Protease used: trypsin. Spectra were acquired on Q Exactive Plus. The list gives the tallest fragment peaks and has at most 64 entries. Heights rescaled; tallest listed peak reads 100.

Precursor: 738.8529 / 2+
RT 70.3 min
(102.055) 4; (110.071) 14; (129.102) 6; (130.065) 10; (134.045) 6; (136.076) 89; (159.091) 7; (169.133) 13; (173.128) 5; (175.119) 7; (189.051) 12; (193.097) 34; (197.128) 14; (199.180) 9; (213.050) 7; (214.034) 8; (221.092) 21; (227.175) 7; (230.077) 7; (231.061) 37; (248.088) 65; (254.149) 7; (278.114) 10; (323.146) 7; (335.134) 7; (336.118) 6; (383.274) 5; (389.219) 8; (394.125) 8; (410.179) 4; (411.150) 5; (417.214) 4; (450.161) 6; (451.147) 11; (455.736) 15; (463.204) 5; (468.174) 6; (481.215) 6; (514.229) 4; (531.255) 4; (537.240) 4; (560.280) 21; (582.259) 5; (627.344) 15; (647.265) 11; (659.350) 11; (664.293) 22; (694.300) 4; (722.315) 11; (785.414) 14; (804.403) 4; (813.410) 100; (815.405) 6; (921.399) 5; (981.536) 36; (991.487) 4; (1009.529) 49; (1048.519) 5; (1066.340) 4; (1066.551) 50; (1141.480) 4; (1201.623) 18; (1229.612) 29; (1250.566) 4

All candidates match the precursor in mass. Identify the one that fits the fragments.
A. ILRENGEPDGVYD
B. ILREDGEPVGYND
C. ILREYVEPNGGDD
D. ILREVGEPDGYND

Answer: B (ILREDGEPVGYND). Matched b and y ions: 3 for A, 13 for B, 3 for C and 9 for D.

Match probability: 0.99
Fragment assignments:
102.055	E immonium
134.045	y1
136.076	Y immonium
169.133	PV-28 internal
193.097	GY-28 internal
197.128	PV internal
199.180	a2
221.092	GY internal
227.175	b2
230.077	y2-18
231.061	y2-17
248.088	y2
254.149	PVG internal
278.114	YN internal
335.134	GYN internal
383.274	b3
394.125	y3-17
411.150	y3
417.214	PVGY internal
450.161	y4-18
451.147	y4-17
455.736	b8^2
468.174	y4
531.255	PVGYN internal
627.344	b5
647.265	y6-17
664.293	y6
785.414	a7
813.410	b7
981.536	a9
1009.529	b9
1066.551	b10
1201.623	a11
1229.612	b11